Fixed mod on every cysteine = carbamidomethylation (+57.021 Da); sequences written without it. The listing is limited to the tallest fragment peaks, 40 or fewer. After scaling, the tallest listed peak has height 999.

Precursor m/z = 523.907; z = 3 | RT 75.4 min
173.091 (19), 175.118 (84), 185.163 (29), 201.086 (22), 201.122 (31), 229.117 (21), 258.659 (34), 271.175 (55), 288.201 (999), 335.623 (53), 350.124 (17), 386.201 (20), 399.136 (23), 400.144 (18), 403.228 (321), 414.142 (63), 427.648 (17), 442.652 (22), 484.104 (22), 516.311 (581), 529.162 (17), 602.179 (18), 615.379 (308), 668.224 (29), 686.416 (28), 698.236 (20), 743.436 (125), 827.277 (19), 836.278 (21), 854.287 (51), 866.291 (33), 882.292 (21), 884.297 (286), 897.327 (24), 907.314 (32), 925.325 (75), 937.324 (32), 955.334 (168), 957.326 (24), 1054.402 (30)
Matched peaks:
y1	175.12
y2	288.20
y3	403.23
y4	516.31
y4++	258.66
y5	615.38
y6	686.42
y7	743.44
b6	698.24
b7	827.28
b8	884.30
b9	955.33
b10	1054.40
y2-NH3	271.18
y3-NH3	386.20
b8-H2O	866.29
b9-H2O	937.32
int(IS)	201.12
int(LD)	229.12
Putative peptide: AEISMLEGAVLDIR plus an iron(III) ion in place of three protons (+52.911 Da), site not determined, 0.90
Observed mass: 1568.699 Da

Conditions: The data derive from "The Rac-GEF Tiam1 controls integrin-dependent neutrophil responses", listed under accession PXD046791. The biological source of the sample is Mus musculus. The study asks how the Rac-GEF Tiam1 controls neutrophil adhesion, migration and effector responses. Proteins binding nucleotide-free GST-Rac1-G15A were pulled down from fMLP-stimulated wild type and Tiam1 knockout mouse neutrophils and identified by mass spectrometry. Sample conditions: material: neutrophils; treatment: fMLP; bait GST-Rac1-G15A; extract: GST-Rac1-G15A pull-down, high-pH reversed-phase fractions. Protease for the digest: trypsin. The fragmentation method was HCD, and the measurements were made on Orbitrap Fusion Lumos.